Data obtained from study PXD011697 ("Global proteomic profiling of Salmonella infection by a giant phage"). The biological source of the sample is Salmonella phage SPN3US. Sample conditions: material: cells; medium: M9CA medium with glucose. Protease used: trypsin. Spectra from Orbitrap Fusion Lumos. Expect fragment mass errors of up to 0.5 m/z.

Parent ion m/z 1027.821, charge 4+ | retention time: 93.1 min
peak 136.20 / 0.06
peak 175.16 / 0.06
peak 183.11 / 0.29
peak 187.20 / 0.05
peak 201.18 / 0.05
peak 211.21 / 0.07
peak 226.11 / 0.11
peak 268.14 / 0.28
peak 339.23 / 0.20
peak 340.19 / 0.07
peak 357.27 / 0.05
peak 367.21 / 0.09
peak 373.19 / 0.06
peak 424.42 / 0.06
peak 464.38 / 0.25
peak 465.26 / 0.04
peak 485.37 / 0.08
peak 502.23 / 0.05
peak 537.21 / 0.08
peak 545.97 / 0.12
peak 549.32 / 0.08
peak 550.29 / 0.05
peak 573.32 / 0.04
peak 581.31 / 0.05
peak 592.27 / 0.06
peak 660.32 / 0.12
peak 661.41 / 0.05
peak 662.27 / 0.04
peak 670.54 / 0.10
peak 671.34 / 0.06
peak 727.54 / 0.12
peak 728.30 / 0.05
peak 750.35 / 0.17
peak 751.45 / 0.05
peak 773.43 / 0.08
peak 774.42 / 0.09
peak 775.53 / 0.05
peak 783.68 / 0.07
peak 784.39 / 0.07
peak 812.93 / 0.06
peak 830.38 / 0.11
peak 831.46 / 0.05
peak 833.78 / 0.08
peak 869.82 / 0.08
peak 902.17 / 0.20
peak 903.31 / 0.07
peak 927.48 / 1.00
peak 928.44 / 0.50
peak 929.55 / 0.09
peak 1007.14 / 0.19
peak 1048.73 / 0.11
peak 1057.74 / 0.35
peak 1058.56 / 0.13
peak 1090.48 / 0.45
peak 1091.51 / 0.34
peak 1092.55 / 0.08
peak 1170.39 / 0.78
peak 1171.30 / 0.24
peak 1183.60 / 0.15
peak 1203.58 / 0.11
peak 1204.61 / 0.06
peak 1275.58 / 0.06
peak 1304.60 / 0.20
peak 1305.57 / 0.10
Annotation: {"y1 +R": 175.16, "y3 +VV": 373.19, "y3(2+)": 187.20, "y4 +E": 502.23, "y5 +A": 573.32, "y6 +S": 660.32, "y7 +I": 773.43, "y8 +G": 830.38, "y9 +P": 927.48, "y9(2+)": 464.38, "y10 +Y": 1090.48, "y10(2+)": 545.97, "y11 +I": 1203.58, "y12 +T": 1304.60, "b7": 750.35, "b14(2+)": 727.54, "b16(2+) +IV": 833.78, "b17(2+) +H": 902.17, "b20(2+) +PIT": 1057.74, "b22(2+) +PQ": 1170.39, "b24(2+) +PI": 1275.58, "a12": 1183.60, "b19(2+) or b29(3+)": 1007.14, "y20(2+) or b20-18(2+)": 1048.73, "y6 iso1": 661.41, "b7 iso1": 751.45, "y8 iso1": 831.46, "y9 iso1": 928.44, "y10 iso1": 1091.51, "y11 iso1": 1204.61, "y12 iso1": 1305.57}
Match: RLNTPPAPYGSGELIVHPITPQPIGVVTIYPGISAEVVR
Probability correct: 99%
Modified residues: none
Formula: C189H303N49O53
Calculated mass: 4107.2521 Da
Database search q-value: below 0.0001
Measured neutral mass: 4107.255 Da